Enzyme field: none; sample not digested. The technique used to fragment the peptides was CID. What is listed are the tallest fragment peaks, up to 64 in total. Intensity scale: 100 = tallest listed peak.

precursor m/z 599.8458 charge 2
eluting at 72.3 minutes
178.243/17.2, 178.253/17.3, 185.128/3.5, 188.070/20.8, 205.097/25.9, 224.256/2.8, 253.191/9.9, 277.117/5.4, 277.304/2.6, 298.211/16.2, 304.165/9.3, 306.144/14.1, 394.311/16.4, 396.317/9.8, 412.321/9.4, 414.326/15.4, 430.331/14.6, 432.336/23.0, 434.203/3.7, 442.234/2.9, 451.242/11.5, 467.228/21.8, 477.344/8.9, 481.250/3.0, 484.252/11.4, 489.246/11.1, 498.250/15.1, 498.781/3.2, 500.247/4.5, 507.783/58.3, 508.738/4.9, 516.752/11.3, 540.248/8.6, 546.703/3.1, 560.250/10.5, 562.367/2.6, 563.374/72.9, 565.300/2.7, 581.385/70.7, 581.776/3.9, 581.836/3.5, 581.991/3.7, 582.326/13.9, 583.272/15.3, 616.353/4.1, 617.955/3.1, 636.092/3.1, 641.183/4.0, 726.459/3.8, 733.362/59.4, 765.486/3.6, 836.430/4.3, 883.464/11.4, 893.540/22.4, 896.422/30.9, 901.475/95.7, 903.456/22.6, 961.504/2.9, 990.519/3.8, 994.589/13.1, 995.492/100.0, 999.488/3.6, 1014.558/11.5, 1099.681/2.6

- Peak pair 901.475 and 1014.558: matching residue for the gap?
  Here the gap is 113.083, a match for leucine or isoleucine (L/I) with its residue mass of 113.084.

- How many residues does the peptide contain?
  10 residues in total.

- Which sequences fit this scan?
  AILPKELQTW, 0.99

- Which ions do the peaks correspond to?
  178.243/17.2 unknown, 178.253/17.3 unknown, 185.128/3.5 b2, 188.070/20.8 unknown, 205.097/25.9 y1, 224.256/2.8 unknown, 253.191/9.9 unknown, 277.117/5.4 unknown, 277.304/2.6 unknown, 298.211/16.2 b3, 304.165/9.3 unknown, 306.144/14.1 y2, 394.311/16.4 unknown, 396.317/9.8 unknown, 412.321/9.4 unknown, 414.326/15.4 unknown, 430.331/14.6 unknown, 432.336/23.0 unknown, 434.203/3.7 y3, 442.234/2.9 y7-H2O^2+, 451.242/11.5 y7^2+, 467.228/21.8 unknown, 477.344/8.9 unknown, 481.250/3.0 unknown, 484.252/11.4 unknown, 489.246/11.1 unknown, 498.250/15.1 unknown, 498.781/3.2 y8-H2O^2+, 500.247/4.5 unknown, 507.783/58.3 y8^2+, 508.738/4.9 unknown, 516.752/11.3 unknown, 540.248/8.6 unknown, 546.703/3.1 unknown, 560.250/10.5 unknown, 562.367/2.6 unknown, 563.374/72.9 unknown, 565.300/2.7 unknown, 581.385/70.7 unknown, 581.776/3.9 unknown, 581.836/3.5 unknown, 581.991/3.7 unknown, 582.326/13.9 unknown, 583.272/15.3 unknown, 616.353/4.1 unknown, 617.955/3.1 unknown, 636.092/3.1 unknown, 641.183/4.0 unknown, 726.459/3.8 unknown, 733.362/59.4 unknown, 765.486/3.6 b7, 836.430/4.3 unknown, 883.464/11.4 y7-H2O, 893.540/22.4 b8, 896.422/30.9 unknown, 901.475/95.7 y7, 903.456/22.6 unknown, 961.504/2.9 unknown, 990.519/3.8 unknown, 994.589/13.1 b9, 995.492/100.0 unknown, 999.488/3.6 unknown, 1014.558/11.5 y8, 1099.681/2.6 unknown

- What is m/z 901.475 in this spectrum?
  It is y7 at m/z 901.475: the last 7 residues (PKELQTW), charge 1+.

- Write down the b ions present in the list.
  b2, b3, b7, b8 and b9.

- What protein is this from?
  Zinc finger protein 24 (ZNF24, P17028), residues 102 to 111.

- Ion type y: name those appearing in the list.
  y1, y2, y3, y7 and y8.